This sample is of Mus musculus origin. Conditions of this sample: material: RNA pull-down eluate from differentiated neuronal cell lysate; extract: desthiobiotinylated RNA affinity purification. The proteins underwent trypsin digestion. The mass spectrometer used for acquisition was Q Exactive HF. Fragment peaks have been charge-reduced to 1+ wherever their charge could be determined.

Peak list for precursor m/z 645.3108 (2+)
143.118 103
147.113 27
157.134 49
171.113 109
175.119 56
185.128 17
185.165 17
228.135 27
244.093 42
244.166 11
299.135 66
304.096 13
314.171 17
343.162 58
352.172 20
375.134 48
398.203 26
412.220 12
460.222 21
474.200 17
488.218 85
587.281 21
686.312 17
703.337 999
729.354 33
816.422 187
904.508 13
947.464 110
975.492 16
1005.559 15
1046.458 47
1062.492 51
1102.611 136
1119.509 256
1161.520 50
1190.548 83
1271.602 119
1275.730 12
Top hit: VAGDMLPNSTER [confident]
Modifications: none
Monoisotopic mass: 1288.6082 Da
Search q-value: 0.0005
Peptide ends: one end was not made by the enzyme
Order not shown by the fragments: P7-E11
Assigned peaks:
a(2) 143.118
b(2) 171.113
y(1) 175.119
b(3) 228.135
internal AGD 244.093
internal PNS 299.135
internal GDM 304.096
b(4) 343.162
y(6)^2 352.172
internal AGDM 375.134
internal LPNS 412.220
b(5) 474.200
b(6) 587.281
y(6)-17 686.312
y(6) 703.337
y(7) 816.422
y(8) 947.464
y(9) 1062.492
y(10) 1119.509
y(11) 1190.548